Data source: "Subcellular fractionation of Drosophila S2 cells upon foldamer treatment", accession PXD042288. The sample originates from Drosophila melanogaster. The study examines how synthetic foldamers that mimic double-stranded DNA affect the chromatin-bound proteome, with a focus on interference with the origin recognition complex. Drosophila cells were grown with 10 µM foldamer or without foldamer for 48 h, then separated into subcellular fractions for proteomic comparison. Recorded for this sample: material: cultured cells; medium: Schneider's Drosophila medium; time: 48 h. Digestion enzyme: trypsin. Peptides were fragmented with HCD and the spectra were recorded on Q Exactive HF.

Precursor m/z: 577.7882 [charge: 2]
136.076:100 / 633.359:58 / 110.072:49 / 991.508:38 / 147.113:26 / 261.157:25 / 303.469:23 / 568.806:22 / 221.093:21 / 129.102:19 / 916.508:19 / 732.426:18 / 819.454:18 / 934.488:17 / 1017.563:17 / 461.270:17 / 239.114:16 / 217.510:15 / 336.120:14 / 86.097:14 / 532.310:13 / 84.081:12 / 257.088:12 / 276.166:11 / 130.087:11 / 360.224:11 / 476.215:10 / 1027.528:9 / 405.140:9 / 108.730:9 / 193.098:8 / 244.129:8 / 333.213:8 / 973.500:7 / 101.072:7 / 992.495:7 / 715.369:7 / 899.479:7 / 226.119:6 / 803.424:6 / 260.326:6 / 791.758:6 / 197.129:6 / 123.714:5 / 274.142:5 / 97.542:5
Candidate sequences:
* YGDSVTATVNK (prob. 0.99)
Mods: none
Share of listed intensity explained: 60%
Backbone bonds with an ion: 10 of 10
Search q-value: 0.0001
Marked peaks: 136.076 is immonium Y, 633.359 is y6, 991.508 is y10, 147.113 is y1, 261.157 is y2, 221.093 is b2, 129.102 is y1-H2O, 732.426 is y7, 819.454 is y8, 934.488 is y9, 461.270 is y4, 336.120 is b3, 532.310 is y5, 84.081 is immonium K-NH3, 130.087 is y1-NH3, 360.224 is y3, 405.140 is b4-H2O, 193.098 is a2, 244.129 is y2-NH3, 973.500 is y10-H2O, 274.142 is int TAT
Likely also present: HTLNQIDSVK, charge 2, m/z 577.81; its peaks: 239.114 is b2, 333.213 is y3, 803.424 is y7, 916.508 is y8, 1017.563 is y9